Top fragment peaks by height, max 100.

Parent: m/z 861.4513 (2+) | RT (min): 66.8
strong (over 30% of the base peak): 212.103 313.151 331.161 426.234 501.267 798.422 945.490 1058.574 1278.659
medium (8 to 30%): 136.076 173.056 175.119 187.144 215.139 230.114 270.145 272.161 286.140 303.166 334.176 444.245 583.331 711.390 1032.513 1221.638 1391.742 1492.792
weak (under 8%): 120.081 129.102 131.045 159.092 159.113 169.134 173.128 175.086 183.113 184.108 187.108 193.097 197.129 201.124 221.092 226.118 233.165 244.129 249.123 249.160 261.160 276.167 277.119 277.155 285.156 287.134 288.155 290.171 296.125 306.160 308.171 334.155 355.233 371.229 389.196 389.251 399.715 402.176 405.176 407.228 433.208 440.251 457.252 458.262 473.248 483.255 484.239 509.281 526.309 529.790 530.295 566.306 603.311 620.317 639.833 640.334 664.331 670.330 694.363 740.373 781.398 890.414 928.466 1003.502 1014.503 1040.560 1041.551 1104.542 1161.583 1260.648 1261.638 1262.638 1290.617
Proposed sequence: [Carbamyl]-SVTLGYLFSQGHLTR
Estimated confidence: 99%
PTMs: carbamylation on the N-terminus
Molecular formula: C77H120N22O23
Intensity explained: 82%
Bond coverage: 14 of 14
Precursor neutral mass: 1720.888 Da
Peak labels:
175.119 y1
276.167 y2
389.251 y3
526.309 y4
583.331 y5
711.390 y6
798.422 y7
399.715 y7^2
945.490 y8
473.248 y8^2
1058.574 y9
529.790 y9^2
1221.638 y10
1278.659 y11
639.833 y11^2
1391.742 y12
1492.792 y13
131.045 b1
230.114 b2
331.161 b3
444.245 b4
501.267 b5
664.331 b6
509.281 y4-17
566.306 y5-17
694.363 y6-17
781.398 y7-17
928.466 y8-17
1040.560 y9-18
1041.551 y9-17
1260.648 y11-18
1261.638 y11-17
212.103 b2-18
313.151 b3-18
426.234 b4-18
483.255 b5-18
303.166 a3
173.128 int VT-28
183.113 int VT-18
187.144 int TL-28
193.097 int GY-28
197.129 int TL-18
201.124 int VT
215.139 int TL
221.092 int GY
233.165 int LF-28
249.160 int YL-28
261.160 int LF
272.161 int TLG
277.155 int YL
308.171 int GHL
334.176 int LGY
371.229 int VTLG
120.081 immonium F
136.076 immonium Y
640.334 y11^2 M+1
1262.638 y11-17 M+1

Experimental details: The sample is from Homo sapiens. The sample: clinical group: histologically normal; time: adult; material: CD4+ T cells; extract: basic reversed-phase peptide fractionation; method: basic reversed-phase fractionation, LTQ Orbitrap Elite; fraction: 03. Proteolysis was carried out with trypsin. Tandem mass spectra were obtained by HCD.